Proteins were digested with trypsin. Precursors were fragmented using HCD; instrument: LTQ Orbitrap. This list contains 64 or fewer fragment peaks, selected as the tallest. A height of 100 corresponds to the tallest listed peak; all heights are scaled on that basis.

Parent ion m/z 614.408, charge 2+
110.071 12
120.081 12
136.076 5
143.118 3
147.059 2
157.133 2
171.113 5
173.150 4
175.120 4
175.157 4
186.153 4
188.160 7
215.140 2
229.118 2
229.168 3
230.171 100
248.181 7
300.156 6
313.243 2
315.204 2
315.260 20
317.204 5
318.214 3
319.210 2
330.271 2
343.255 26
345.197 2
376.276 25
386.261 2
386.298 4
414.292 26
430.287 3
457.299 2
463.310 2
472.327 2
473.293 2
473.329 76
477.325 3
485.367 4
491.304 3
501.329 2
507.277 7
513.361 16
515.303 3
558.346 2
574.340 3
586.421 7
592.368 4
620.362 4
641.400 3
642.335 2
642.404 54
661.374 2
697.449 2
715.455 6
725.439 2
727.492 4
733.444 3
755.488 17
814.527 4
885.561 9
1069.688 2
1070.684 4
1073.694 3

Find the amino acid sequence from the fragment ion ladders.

Neutral precursor mass: 1226.801 Da, from m/z 614.408 at charge 2+.

We read the y series from the C-terminus, starting from water plus a proton (19.018):
y1 376.276: +357.258 = K(+229.16)
y2 473.329: +97.053 = P
y4 715.455: +242.126 = a gap that may be E + L/I (this step gives no order)
y5 814.527: +99.072 = V
y6 885.561: +71.034 = A
Gap from the last y ion to MH+: 342.25 = L/I with the terminal +229.16

b ladder, starting at 1.007 for a proton, read from the N-terminus:
b1 343.255: +342.248 = L/I with the terminal +229.16
b2 414.292: +71.037 = A
b3 513.361: +99.069 = V
b4 642.404: +129.043 = E
b5 755.488: +113.084 = L/I
The gap from the last b ion to the whole peptide (MH+, less water) is 454.31, which corresponds to a gap that may be K(+229.16) + P (this step gives no order)

The peptide that matches is [TMT6plex]-IAVEIPK[TMT6plex], with a calculated mass of 1226.800 Da. Caveat: nothing in these steps tells L from I.

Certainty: 99%
Ion assignments: int(AV-28) = 143.118, int(AV) = 171.113, int(VE) = 229.118, tag ion = 230.171, int(AVE) = 300.156, a(1) = 315.260, b(1) = 343.255, y(1) = 376.276, a(2) = 386.298, b(2) = 414.292, y(2) = 473.329, a(3) = 485.367, b(3) = 513.361, b(4) = 642.404, y(4)-18 = 697.449, y(4) = 715.455, a(5) = 727.492, b(5) = 755.488, y(5) = 814.527, y(6) = 885.561